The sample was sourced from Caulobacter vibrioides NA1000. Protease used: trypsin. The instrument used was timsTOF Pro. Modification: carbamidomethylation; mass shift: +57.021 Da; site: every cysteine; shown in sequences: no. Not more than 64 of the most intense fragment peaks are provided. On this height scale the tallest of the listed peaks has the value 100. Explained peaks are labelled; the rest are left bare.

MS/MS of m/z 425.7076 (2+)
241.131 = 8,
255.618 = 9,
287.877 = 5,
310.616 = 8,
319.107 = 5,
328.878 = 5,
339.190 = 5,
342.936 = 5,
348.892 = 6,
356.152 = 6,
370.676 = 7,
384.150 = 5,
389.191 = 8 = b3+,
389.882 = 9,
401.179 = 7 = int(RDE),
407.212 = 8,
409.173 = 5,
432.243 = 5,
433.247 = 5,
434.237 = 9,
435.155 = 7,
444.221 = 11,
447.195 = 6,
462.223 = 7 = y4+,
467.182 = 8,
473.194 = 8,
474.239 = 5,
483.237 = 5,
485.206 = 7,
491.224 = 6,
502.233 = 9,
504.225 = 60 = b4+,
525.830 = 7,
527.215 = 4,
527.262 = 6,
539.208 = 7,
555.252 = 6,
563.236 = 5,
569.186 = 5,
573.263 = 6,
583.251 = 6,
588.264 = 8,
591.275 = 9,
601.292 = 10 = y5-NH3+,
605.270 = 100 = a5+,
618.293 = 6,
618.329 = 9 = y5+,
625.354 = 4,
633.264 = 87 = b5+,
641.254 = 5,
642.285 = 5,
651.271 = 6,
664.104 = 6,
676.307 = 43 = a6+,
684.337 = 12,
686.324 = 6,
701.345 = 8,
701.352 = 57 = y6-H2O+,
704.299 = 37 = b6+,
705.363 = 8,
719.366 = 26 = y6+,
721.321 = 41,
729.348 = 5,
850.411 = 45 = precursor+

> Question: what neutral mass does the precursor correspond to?
Computed: 849.401 Da. Method: (m/z − 1.00728) × 2.

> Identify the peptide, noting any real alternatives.
MTRDEAK (secure, 99%)

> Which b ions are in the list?
b3, b4, b5 and b6.